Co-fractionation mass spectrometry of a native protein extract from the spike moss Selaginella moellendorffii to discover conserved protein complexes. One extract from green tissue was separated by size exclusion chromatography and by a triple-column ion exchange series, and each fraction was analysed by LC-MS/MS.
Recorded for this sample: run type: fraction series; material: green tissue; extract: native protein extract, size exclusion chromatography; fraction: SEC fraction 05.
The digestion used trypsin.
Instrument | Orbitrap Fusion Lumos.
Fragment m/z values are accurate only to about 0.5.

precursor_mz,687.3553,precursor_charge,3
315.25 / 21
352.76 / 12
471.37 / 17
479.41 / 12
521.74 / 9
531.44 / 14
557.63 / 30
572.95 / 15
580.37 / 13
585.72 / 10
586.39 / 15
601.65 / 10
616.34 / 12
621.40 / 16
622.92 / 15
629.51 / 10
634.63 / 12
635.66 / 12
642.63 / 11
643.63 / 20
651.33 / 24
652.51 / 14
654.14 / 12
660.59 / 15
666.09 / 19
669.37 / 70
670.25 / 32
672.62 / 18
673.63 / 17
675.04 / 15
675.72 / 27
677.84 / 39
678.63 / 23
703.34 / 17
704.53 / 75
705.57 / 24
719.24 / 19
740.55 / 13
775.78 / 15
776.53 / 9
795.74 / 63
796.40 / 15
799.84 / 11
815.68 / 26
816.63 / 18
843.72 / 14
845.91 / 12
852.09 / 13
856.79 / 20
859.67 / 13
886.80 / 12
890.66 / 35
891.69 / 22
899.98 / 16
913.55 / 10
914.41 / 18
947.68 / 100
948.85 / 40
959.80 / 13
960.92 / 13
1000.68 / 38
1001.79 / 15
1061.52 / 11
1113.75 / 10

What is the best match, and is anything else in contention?
GVWQPFTALLGDAPDTFPK
Est. probability: 0.99

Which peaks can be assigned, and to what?
704.53 y6, 890.66 y8, 947.68 y9, 622.92 y12^2, 795.74 y15^2, 471.37 b4, 1000.68 b9, 1113.75 b10, 557.63 b10^2, 643.63 b12^2, 634.63 b12-18^2, 859.67 y16^2 or a8, 705.57 y6 13C, 891.69 y8 13C, 948.85 y9 13C, 1001.79 b9 13C

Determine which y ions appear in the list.
y6, y8, y9, y12 and y15.